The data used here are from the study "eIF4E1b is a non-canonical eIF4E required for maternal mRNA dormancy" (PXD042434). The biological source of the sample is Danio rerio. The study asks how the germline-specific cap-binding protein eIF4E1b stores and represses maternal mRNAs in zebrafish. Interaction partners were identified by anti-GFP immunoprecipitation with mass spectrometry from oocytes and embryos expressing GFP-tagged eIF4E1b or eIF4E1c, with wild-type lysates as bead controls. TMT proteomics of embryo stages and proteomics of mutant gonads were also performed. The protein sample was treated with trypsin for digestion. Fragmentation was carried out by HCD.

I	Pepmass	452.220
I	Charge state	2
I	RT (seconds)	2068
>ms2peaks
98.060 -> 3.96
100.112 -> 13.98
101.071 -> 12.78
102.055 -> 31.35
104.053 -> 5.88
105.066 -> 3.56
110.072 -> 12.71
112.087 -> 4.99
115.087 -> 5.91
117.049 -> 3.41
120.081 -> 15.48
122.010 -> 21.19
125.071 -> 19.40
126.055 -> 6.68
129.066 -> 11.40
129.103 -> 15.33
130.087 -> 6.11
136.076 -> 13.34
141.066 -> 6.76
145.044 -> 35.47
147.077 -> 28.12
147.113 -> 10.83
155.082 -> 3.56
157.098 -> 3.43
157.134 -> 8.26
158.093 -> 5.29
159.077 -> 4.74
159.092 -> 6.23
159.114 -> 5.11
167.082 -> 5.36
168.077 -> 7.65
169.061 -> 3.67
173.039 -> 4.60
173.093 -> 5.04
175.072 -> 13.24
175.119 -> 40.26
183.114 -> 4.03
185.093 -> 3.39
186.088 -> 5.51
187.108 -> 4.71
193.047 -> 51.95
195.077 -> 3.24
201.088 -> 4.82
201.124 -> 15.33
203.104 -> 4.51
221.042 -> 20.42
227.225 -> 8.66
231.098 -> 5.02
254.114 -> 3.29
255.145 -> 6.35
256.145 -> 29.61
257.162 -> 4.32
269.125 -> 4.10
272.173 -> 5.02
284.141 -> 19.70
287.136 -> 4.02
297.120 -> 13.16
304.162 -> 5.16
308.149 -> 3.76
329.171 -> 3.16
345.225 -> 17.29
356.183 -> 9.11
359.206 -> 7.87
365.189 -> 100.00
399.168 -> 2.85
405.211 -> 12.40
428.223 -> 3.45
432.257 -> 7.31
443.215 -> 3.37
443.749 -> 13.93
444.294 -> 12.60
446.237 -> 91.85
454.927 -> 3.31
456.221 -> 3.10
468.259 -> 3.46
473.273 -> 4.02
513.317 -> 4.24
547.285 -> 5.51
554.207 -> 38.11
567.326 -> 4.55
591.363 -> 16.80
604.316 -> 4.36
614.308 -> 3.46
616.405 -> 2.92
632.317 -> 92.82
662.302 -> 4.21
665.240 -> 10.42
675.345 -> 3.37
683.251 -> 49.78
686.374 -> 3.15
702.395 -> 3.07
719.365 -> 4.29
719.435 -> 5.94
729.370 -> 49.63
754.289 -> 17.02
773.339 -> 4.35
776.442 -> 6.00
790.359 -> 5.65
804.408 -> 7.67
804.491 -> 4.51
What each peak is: 175.119 y1 | 272.173 y2 | 359.206 y3 | 446.237 y4 | 632.317 y5 | 729.370 y6 | 365.189 y6++ | 175.072 b2 | 158.093 y1-NH3 | 255.145 y2-NH3 | 428.223 y4-H2O | 614.308 y5-H2O | 308.149 y5-NH3++ | 356.183 y6-H2O++ | 254.114 b3-H2O | 147.077 a2 | 443.215 p-H2O++ | 112.087 Imm-R-NH3 | 159.092 Imm-W
First choice: SSPWSSPR (99%)
PTMs: none | Formula: C39H58N12O13 | Monoisotopic mass: 902.4246 Da | Intensity explained: 37% | Protein: La ribonucleoprotein 6, translational regulator a (larp6a, Q6PHD4)
Likely also present: QGQFVAVR, 2+, precursor 452.76. Ions: 186.088 b2 | 345.225 y3 | 444.294 y4 | 591.363 y5 | 776.442 y7